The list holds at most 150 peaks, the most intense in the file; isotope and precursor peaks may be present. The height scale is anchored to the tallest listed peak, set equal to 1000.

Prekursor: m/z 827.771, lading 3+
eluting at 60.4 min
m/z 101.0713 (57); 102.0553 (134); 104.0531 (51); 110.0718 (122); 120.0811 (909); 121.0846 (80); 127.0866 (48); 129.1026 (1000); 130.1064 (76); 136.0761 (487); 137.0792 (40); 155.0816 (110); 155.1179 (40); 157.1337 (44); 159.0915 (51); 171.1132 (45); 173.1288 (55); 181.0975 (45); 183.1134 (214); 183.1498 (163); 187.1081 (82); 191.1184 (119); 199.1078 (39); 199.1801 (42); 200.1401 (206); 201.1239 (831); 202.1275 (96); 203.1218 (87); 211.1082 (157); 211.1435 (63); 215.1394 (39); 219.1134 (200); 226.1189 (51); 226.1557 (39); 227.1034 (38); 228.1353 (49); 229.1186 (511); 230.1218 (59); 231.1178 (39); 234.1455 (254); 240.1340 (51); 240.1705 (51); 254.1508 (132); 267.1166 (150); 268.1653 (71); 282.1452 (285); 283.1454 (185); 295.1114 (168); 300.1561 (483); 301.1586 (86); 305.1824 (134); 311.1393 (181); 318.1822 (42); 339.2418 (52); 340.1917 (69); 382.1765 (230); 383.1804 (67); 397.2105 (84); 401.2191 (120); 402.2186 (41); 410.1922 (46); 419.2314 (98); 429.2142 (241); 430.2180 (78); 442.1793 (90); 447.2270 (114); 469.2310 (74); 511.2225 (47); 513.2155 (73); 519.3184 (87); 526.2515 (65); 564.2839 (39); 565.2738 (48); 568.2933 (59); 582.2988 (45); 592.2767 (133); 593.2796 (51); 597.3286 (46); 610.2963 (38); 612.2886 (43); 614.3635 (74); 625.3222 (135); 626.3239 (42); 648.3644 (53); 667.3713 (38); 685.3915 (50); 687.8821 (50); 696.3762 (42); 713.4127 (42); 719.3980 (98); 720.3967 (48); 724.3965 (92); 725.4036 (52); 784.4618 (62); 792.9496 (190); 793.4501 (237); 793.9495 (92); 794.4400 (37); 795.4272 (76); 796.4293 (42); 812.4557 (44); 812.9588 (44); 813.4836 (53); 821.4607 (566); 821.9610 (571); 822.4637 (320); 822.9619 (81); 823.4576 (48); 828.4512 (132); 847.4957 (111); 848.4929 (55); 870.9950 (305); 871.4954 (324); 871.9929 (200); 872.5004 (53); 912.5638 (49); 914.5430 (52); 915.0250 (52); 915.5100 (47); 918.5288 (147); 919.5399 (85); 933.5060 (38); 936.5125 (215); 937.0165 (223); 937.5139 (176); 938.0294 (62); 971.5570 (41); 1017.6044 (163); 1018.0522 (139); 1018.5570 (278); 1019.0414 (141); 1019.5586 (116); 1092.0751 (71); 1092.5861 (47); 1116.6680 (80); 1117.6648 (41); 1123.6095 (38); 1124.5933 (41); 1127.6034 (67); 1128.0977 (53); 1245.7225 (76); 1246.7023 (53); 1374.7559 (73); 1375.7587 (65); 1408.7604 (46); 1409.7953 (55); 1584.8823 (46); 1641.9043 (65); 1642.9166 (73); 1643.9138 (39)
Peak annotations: 234.1455 [y2 +KS]; 305.1824 [y3 +A]; 519.3184 [y5 +TL]; 648.3644 [y6 +E]; 719.3980 [y7 +A]; 847.4957 [y8 +K]; 918.5288 [y9 +A]; 1017.6044 [y10 +V]; 1116.6680 [y11 +V]; 1245.7225 [y12 +E]; 1374.7559 [y13 +E]; 687.8821 [y13^2+]; 1584.8823 [y15 +PI]; 792.9496 [y15^2+]; 1641.9043 [y16 +G]; 821.4607 [y16^2+]; 870.9950 [y17^2+ +V]; 936.5125 [y18^2+ +M]; 1018.0522 [y19^2+ +Y]; 229.1186 [b2 +EV]; 300.1561 [b3 +A]; 447.2270 [b4 +F]; 610.2963 [b5 +Y]; 1124.5933 [b21^2+]; 614.3635 [y12-H2O^2+]; 812.4557 [y16-H2O^2+]; 211.1082 [b2-H2O]; 282.1452 [b3-H2O]; 429.2142 [b4-H2O]; 592.2767 [b5-H2O]; 102.0553 [a1]; 201.1239 [a2]; 419.2314 [a4]; 582.2988 [a5]; 127.0866 [internal-GP-CO]; 155.0816 [internal-GP]; 171.1132 [internal-VA]; 183.1498 [internal-PI-CO]; 191.1184 [internal-AF-CO]; 200.1401 [internal-AK]; 203.1218 [internal-MV-CO]; 211.1435 [internal-PI]; 215.1394 [internal-TL]; 219.1134 [internal-AF]; 231.1178 [internal-MV]; 254.1508 [internal-VGP]; 267.1166 [internal-YM-CO]; 268.1653 [internal-GPI]; 283.1454 [internal-FY-CO]; 295.1114 [internal-YM]; 311.1393 [internal-FY]; 318.1822 [internal-VAF]; 382.1765 [internal-AFY]; 397.2105 [internal-GPIE]; 442.1793 [internal-FYM]; 469.2310 [internal-PIEE]; 513.2155 [internal-AFYM]; 667.3713 [internal-PIEEVV]; 104.0531 [M immonium]; 120.0811 [F immonium]; 136.0761 [Y immonium]; 121.0846 [F immonium isotope]; 137.0792 [Y immonium isotope]; 202.1275 [a2 isotope]; 230.1218 [b2 isotope]; 301.1586 [b3 isotope]; 383.1804 [internal-AFY isotope]; 430.2180 [b4-H2O isotope]; 593.2796 [b5-H2O isotope]; 720.3967 [y7 isotope]; 793.4501 [y15^2+ isotope]; 793.9495 [y15^2+ 2nd isotope]; 812.9588 [y16-H2O^2+ isotope]; 821.9610 [y16^2+ isotope]; 822.4637 [y16^2+ 2nd isotope]; 822.9619 [y16^2+ 3rd isotope]; 848.4929 [y8 isotope]; 871.4954 [y17^2+ isotope]; 871.9929 [y17^2+ 2nd isotope]; 872.5004 [y17^2+ 3rd isotope]; 919.5399 [y9 isotope]; 937.0165 [y18^2+ isotope]; 937.5139 [y18^2+ 2nd isotope]; 1018.5570 [y19^2+ isotope]; 1117.6648 [y11 isotope]; 1375.7587 [y13 isotope]; 1642.9166 [y16 isotope]; 1643.9138 [y16 2nd isotope]
First choice: EVAFYMVGPIEEVVAKAETLAKS (0.99)
Modifications: none
Formula: C113H181N25O35S
Calculated mass: 2480.2873 Da
Share of listed intensity explained: 74%
Bond coverage: 18 of 22
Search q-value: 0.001
Protein: ATP synthase subunit beta (LOC103512041, A0A3Q0J398)
Protein positions: 273-295

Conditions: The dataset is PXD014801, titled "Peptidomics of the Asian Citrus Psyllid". The analysed material came from Diaphorina citri. There was no protease digestion in this experiment. The mass spectrometer used for acquisition was Orbitrap Fusion Lumos.